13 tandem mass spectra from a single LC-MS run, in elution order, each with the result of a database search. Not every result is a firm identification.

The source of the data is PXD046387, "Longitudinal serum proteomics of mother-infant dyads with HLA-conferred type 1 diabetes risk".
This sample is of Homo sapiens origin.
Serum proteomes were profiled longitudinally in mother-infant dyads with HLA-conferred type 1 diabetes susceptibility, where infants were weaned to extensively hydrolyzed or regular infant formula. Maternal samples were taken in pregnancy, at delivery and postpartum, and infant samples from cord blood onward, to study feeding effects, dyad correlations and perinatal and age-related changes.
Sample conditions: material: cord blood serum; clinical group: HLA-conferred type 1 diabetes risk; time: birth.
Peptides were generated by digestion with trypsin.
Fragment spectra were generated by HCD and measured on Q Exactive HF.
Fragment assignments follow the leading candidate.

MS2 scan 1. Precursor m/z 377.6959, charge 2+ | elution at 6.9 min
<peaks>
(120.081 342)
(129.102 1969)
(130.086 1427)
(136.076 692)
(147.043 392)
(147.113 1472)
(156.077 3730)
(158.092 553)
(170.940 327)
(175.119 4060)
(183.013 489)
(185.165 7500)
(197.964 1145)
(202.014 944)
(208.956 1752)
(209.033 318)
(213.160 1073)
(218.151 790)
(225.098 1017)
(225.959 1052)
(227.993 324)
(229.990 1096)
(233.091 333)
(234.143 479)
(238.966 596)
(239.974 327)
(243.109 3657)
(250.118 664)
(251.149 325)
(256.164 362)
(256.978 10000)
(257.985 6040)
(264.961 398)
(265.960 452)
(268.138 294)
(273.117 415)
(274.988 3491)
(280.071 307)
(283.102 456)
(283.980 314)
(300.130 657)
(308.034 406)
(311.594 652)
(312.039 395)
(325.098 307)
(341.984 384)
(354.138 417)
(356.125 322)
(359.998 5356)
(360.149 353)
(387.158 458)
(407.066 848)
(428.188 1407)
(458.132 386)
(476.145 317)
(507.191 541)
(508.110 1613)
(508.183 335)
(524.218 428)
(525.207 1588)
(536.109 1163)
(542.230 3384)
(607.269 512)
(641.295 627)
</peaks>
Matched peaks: 156.077: y1; 185.165: a2; 213.160: b2; 225.098: y2-H2O; 243.109: y2; 273.117: GQS internal; 300.130: NGQ internal; 354.138: y3-NH3; 428.188: y4; 524.218: y5-H2O; 525.207: y5-NH3; 542.230: y5; 641.295: y6
Putative peptide: LVNGQSH (very high, 98%)

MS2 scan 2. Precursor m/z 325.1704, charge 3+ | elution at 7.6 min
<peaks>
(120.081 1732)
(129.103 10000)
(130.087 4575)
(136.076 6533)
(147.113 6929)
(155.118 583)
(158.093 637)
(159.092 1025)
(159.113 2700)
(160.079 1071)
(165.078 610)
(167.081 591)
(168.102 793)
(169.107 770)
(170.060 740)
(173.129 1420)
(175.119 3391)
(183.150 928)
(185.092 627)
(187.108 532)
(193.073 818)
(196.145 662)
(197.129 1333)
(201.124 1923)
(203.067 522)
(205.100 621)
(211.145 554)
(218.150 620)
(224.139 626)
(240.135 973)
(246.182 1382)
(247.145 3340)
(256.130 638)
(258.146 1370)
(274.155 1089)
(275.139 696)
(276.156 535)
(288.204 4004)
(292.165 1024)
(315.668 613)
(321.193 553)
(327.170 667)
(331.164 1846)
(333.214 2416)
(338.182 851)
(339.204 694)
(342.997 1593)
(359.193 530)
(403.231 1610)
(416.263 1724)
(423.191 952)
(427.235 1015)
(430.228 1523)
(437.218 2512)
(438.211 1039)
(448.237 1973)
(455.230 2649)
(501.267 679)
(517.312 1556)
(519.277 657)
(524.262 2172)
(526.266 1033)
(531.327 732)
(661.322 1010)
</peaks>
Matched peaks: 129.103: y1-H2O; 130.087: y1-NH3; 136.076: imm Y; 147.113: y1; 246.182: y2; 274.155: b2-H2O; 275.139: b2-NH3; 292.165: b2; 333.214: y3; 427.235: a3; 430.228: y4-H2O; 437.218: b3-H2O; 448.237: y4; 455.230: b3; 501.267: y5-H2O; 519.277: y5; 526.266: b4
Putative peptide: KYYADSVK (very high, 99%)

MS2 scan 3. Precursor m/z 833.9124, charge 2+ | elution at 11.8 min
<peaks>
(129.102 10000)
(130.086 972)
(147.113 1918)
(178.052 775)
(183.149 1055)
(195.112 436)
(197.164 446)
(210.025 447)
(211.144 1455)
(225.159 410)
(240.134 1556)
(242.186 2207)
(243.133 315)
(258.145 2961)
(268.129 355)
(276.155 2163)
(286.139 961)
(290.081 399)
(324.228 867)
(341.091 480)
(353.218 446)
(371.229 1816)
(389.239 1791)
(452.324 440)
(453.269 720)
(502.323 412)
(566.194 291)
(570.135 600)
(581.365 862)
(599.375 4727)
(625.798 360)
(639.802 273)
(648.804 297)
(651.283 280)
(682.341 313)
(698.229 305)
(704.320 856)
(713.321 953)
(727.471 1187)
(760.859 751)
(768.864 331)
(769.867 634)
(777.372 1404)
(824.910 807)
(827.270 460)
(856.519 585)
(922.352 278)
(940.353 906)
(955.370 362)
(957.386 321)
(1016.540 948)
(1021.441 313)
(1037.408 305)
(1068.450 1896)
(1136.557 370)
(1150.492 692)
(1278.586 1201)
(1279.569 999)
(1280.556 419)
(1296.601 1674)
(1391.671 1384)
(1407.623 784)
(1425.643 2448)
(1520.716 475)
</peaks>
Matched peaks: 129.102: y1-H2O; 130.086: y1-NH3; 147.113: y1; 240.134: b2-H2O; 242.186: y2-H2O; 258.145: b2; 371.229: y3-H2O; 389.239: y3; 453.269: PLEL internal; 502.323: y4; 581.365: y5-H2O; 599.375: y5; 639.802: b11(2+); 704.320: b12(2+); 760.859: b13(2+); 769.867: y13(2+); 824.910: precursor-H2O(2+); 1068.450: b9; 1278.586: b11; 1391.671: y12-H2O; 1407.623: b12; 1520.716: b13
Putative peptide: KEYEQSESSPLELK (low, 40%)

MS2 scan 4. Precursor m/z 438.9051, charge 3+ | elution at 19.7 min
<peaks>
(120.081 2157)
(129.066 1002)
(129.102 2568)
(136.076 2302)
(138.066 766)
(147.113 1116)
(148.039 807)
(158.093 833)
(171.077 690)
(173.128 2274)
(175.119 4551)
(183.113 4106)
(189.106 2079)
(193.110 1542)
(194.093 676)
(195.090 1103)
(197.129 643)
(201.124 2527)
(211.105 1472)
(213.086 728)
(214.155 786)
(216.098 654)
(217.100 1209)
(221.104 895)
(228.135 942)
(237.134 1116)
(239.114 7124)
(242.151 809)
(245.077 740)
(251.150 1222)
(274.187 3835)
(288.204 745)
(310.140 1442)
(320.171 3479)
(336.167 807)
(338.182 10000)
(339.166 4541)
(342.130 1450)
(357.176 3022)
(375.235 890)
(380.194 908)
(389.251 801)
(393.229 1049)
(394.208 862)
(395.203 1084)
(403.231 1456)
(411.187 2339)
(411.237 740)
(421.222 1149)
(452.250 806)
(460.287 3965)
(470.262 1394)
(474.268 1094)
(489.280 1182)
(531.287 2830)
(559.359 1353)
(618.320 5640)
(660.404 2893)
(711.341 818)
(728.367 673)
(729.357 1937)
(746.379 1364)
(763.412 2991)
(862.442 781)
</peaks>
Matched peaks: 158.093: y1-NH3; 175.119: y1; 201.124: a2; 211.105: b2-H2O; 216.098: SGA internal; 274.187: y2; 339.166: b3-H2O; 357.176: b3; 403.231: y3; 452.250: b4-H2O; 470.262: b4; 474.268: y4; 531.287: y5; 618.320: y6; 728.367: y7-H2O; 729.357: y7-NH3; 746.379: y7
Putative peptide: Q(+0.98)VQLVQSGAEVR (low, 50%); alternatively QVQ(+0.98)LVQSGAEVR (low, 45%)
Localization is not certain.
Protein's organism: Homo sapiens

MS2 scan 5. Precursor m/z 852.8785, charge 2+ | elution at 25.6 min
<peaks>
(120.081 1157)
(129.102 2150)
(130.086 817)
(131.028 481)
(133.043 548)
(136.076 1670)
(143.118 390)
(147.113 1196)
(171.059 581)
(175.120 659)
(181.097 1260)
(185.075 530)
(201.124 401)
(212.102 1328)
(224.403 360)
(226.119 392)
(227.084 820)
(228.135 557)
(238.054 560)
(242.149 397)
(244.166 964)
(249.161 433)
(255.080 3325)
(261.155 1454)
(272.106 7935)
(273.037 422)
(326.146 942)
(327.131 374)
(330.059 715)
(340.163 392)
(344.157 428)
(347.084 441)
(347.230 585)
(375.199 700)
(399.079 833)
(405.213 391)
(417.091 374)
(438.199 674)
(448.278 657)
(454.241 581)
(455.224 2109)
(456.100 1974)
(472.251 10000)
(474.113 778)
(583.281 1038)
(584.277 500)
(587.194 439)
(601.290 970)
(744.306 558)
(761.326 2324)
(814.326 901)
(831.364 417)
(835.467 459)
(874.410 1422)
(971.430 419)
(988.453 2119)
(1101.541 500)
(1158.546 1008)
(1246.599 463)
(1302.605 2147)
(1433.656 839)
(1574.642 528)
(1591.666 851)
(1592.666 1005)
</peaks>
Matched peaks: 129.102: y1-H2O; 130.086: y1-NH3; 133.043: imm C(cam); 147.113: y1; 212.102: PN internal; 228.135: LN internal; 261.155: y2; 326.146: PNN internal; 375.199: y3; 454.241: y4-H2O; 455.224: y4-NH3; 472.251: y4; 583.281: y5-H2O; 601.290: y5; 744.306: y6-NH3; 761.326: y6; 814.326: b8-NH3; 874.410: y7; 971.430: y8-NH3; 988.453: y8; 1101.541: y9; 1158.546: y10; 1574.642: y14-NH3; 1591.666: y14; 1592.666: y14 iso1
Putative peptide: LC(+57.02)M(+15.99)GS(-18.01)GLNLC(+57.02)EPNNK (moderate, 70%)

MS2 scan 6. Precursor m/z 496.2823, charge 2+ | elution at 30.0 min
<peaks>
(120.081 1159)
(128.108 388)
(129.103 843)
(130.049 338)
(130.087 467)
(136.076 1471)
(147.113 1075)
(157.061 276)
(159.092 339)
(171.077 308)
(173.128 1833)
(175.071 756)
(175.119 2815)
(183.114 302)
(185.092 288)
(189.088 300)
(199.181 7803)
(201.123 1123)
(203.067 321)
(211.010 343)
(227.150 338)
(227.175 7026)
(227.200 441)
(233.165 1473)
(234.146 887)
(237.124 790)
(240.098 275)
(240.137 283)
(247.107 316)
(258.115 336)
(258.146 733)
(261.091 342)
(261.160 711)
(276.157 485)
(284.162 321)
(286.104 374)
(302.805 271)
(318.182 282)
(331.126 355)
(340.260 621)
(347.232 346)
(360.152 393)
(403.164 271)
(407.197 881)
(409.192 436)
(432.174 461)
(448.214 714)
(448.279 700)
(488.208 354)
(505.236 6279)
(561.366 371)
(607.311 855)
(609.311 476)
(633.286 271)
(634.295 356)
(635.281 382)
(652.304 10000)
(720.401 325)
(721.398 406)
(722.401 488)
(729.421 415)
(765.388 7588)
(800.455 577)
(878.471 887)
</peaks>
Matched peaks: 129.103: y1-H2O; 130.087: y1-NH3; 147.113: y1; 199.181: a2; 227.175: b2; 258.146: y2-H2O; 276.157: y2; 340.260: b3; 634.295: y5-H2O; 635.281: y5-NH3; 652.304: y5; 765.388: y6; 878.471: y7
Putative peptide: LILE(-18.01)HQEK (low, 55%); alternatively LILEHQE(-18.01)K (very low, 30%)
Localization is not certain.
Protein's organism: Homo sapiens

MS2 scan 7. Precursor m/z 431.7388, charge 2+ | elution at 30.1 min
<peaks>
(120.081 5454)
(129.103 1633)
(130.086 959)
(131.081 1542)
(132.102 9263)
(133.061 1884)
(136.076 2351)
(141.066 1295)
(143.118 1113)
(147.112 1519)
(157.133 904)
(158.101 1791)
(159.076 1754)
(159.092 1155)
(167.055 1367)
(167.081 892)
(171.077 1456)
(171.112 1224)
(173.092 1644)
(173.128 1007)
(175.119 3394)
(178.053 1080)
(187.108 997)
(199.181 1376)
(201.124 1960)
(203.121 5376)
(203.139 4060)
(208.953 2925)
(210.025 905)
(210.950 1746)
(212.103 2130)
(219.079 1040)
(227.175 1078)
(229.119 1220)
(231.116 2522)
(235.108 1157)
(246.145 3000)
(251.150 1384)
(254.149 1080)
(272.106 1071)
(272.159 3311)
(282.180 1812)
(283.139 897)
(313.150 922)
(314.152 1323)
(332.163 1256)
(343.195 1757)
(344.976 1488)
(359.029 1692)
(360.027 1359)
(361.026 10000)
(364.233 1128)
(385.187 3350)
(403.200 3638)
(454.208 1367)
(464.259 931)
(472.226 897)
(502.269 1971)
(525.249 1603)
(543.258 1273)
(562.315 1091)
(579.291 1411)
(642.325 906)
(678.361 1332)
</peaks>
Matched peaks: 132.102: y1; 203.121: a2; 203.139: y2; 231.116: b2; 272.159: y3-H2O; 314.152: b3-H2O; 332.163: b3; 343.195: y4-H2O; 385.187: b4-H2O; 403.200: b4; 502.269: b5; 642.325: b7-H2O
Putative peptide: MVTAVASAL (very high, 99%)
Protein's organism: Homo sapiens

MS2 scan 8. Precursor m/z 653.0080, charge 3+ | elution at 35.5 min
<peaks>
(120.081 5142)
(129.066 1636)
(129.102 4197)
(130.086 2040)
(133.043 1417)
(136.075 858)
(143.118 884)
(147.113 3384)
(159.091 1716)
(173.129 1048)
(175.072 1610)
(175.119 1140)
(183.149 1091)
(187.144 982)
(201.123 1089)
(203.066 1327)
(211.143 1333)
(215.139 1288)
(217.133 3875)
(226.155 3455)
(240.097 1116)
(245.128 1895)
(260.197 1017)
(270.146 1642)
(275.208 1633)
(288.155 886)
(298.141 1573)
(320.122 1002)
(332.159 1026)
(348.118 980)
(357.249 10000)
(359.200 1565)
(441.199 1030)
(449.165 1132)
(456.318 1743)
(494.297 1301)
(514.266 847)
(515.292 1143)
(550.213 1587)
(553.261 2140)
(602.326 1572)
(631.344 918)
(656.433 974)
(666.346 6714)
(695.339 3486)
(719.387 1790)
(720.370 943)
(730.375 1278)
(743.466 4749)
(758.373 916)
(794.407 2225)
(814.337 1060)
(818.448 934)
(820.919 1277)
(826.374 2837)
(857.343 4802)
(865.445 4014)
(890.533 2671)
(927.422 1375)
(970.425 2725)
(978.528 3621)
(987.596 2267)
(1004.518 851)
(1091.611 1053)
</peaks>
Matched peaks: 120.081: imm F; 129.102: y1-H2O; 130.086: y1-NH3; 133.043: imm C(cam); 147.113: y1; 260.197: y2; 270.146: STV-H2O internal; 288.155: STV internal; 332.159: PFS internal; 357.249: y3; 441.199: PDDL internal; 456.318: y4; 494.297: y9(2+); 553.261: PKPDD internal; 631.344: PFSTVV internal; 656.433: y6; 666.346: PKPDDL internal; 743.466: y7; 818.448: y15-NH3(2+); 857.343: b7; 890.533: y8; 970.425: b8; 987.596: y9
Putative peptide: (+43.01)-TC(+57.02)PKPDDLPFSTVVPLK (moderate, 80%)

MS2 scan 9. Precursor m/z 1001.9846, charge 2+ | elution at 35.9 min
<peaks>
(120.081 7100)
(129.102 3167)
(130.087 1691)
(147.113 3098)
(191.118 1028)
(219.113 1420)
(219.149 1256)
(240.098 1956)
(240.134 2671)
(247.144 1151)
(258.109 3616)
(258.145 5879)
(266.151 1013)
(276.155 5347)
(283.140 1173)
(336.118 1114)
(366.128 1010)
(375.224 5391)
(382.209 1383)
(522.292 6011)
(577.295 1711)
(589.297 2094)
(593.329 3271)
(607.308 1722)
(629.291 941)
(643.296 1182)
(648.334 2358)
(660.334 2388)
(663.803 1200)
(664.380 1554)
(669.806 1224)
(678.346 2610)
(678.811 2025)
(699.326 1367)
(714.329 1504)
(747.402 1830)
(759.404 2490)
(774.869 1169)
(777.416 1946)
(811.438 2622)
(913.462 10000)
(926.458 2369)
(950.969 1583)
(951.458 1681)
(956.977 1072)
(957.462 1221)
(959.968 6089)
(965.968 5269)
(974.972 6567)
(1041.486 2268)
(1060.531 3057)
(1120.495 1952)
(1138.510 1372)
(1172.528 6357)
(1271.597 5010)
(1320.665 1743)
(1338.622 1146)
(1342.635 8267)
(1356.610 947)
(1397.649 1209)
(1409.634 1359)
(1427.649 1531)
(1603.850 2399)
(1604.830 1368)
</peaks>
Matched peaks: 120.081: imm F; 129.102: y1-H2O; 130.087: y1-NH3; 147.113: y1; 191.118: FA-CO internal; 219.113: FA internal; 219.149: FV-CO internal; 240.098: b2-H2O; 247.144: FV internal; 258.109: b2; 258.145: y2-H2O; 276.155: y2; 375.224: y3; 522.292: y4; 593.329: y5; 811.438: y7; 926.458: y8; 1041.486: y9; 1172.528: y10; 1271.597: y11; 1342.635: y12
Putative peptide: EQLK(+162.05)AVMDDFAAFVEK (high, 90%)
Protein's organism: Homo sapiens

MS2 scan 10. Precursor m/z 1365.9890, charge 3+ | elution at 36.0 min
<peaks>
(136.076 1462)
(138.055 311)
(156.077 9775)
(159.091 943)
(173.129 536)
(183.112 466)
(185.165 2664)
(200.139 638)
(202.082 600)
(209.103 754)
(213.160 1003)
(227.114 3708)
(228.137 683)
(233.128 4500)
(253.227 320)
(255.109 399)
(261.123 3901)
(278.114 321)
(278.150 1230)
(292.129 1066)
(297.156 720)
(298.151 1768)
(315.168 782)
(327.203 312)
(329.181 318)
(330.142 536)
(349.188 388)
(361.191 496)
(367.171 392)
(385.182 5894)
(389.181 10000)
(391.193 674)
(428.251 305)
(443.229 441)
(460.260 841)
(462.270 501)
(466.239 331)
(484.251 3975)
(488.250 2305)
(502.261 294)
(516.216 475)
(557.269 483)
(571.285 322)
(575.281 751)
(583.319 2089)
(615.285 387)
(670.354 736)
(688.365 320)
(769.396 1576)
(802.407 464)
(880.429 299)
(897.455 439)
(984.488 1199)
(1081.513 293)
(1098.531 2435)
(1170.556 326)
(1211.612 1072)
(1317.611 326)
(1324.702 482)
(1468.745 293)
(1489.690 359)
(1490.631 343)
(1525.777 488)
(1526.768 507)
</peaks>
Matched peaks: 298.151: b6(2+); 391.193: y3-H2O; 484.251: b10(2+); 1098.531: b11
Putative peptide: AGEVHTGTTIMAVEFDGGVVMGSDSRVSAGEAVVN(+0.98)RVFDK (very low, 35%); alternatively LSPEQEGQLM(+15.99)PRYEELAESVEEYVLDMLRDQLNR (very low, 20%); alternatively AGEVHTGTTIMAVEFDGGVVMGSDSRVSAGEAVVNRVFDK picked at isotope +1 (very low, 10%)

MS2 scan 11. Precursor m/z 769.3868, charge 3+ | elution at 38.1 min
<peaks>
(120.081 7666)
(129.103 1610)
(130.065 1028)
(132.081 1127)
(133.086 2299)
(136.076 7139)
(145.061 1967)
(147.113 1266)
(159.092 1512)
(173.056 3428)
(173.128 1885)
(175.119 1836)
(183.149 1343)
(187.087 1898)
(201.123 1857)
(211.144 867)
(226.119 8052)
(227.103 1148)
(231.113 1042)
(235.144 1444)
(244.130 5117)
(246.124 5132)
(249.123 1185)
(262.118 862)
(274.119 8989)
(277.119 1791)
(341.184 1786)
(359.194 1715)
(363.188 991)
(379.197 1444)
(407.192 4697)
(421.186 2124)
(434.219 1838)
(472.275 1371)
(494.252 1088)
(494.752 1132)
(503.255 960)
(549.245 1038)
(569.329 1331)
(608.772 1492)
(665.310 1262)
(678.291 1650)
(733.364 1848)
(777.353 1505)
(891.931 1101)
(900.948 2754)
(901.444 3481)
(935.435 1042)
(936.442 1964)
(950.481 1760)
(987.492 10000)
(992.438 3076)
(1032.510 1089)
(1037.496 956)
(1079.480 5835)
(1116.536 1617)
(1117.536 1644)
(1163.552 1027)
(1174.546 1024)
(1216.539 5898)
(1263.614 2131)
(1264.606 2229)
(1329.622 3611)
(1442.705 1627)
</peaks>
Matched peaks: 136.076: imm Y; 175.119: y1; 226.119: b2-H2O; 244.130: b2; 359.194: VSAT internal; 379.197: a3; 407.192: b3; 503.255: y4; 608.772: y11(2+); 665.310: y12(2+); 733.364: y6; 900.948: y17(2+); 901.444: y17(2+) iso1; 935.435: y8; 950.481: y18(2+); 992.438: y9; 1079.480: y10; 1216.539: y11; 1329.622: y12; 1442.705: y13
Putative peptide: (+43.01)-SLYVSATVILHSGSDMVQAER (high, 90%)
Protein's organism: Homo sapiens

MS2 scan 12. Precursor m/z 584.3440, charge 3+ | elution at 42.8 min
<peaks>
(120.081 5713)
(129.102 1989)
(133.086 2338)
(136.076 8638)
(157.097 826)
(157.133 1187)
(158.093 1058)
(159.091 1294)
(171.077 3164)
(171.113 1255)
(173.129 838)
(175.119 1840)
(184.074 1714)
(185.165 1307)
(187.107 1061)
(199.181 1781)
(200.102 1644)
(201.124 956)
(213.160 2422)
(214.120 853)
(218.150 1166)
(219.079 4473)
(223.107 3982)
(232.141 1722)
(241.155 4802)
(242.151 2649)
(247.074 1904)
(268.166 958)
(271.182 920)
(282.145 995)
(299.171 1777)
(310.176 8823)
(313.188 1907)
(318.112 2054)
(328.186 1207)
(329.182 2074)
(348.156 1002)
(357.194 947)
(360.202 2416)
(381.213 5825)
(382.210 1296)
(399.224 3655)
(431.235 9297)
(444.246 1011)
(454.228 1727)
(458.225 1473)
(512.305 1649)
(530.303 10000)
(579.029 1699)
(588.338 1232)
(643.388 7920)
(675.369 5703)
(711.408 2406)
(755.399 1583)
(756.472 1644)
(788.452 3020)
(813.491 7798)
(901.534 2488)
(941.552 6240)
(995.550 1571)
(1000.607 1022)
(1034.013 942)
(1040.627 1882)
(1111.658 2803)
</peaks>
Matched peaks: 158.093: y1-NH3; 171.113: AV internal; 173.129: LS-CO internal; 175.119: y1; 200.102: QA internal; 201.124: LS internal; 213.160: a2; 232.141: y2; 241.155: b2; 242.151: LQ internal; 299.171: QAV internal; 310.176: b3-H2O; 313.188: ALQ internal; 328.186: b3; 360.202: y3; 381.213: b4-H2O; 399.224: b4; 431.235: y4; 512.305: b5; 530.303: y5; 643.388: y6; 711.408: b7; 756.472: y7; 813.491: y8; 941.552: y9; 995.550: b10; 1040.627: y10; 1111.658: y11
Putative peptide: (+27.99)-VLSALQAVQGLLVAQGR (moderate, 80%); alternatively VLS(+27.99)ALQAVQGLLVAQGR (very low, 10%)
Localization is not certain.
Protein's organism: Homo sapiens

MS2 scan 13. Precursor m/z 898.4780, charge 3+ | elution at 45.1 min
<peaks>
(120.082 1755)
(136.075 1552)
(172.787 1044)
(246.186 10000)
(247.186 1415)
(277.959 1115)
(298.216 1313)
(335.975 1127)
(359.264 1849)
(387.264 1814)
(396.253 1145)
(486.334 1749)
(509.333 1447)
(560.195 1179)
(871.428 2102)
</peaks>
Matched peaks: nothing assigned
Putative peptide: no reliable match